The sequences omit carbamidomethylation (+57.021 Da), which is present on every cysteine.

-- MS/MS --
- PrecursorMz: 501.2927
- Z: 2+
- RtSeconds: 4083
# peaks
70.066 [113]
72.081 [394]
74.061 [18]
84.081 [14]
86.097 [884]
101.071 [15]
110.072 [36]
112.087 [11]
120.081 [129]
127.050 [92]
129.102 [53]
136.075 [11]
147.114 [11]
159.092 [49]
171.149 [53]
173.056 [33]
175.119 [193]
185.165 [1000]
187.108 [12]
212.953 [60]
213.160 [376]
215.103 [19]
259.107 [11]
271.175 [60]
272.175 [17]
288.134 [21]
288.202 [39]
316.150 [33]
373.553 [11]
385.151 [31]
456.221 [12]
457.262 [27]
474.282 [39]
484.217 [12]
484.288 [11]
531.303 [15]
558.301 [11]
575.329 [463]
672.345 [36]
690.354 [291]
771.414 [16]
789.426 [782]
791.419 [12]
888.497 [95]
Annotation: 175.119 -> y1; 288.202 -> y2; 474.282 -> y3; 575.329 -> y4; 690.354 -> y5; 789.426 -> y6; 888.497 -> y7; 213.160 -> b2; 271.175 -> y2-NH3; 558.301 -> y4-NH3; 672.345 -> y5-H2O; 771.414 -> y6-H2O; 185.165 -> a2; 187.108 -> int. VD-CO; 215.103 -> int. VD; 288.134 -> int. TW; 316.150 -> int. VDT; 72.081 -> imm. V; 74.061 -> imm. T; 86.097 -> imm. L/I; 112.087 -> imm. R-NH3; 159.092 -> imm. W
Top candidate: LVVDTWIR (very strong)
Mods: none
Elemental formula: C47H76N12O12
Mass error: +0.3 ppm
Intensity explained: 86%
Protein match: Sushi domain-containing protein (DPMN_150162, A0A9D4J5Q0)
Position in protein: 22-29
Taxon: Dreissena polymorpha
Observed mass: 1000.571 Da
Order not fixed by the main ion series: none

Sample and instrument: The sample analysed here came from Dreissena polymorpha. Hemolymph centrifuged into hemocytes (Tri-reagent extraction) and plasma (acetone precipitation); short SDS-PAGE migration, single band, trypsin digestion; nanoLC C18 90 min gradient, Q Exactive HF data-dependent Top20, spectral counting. Digestion enzyme: trypsin. Measurements were performed with Q Exactive HF as the instrument.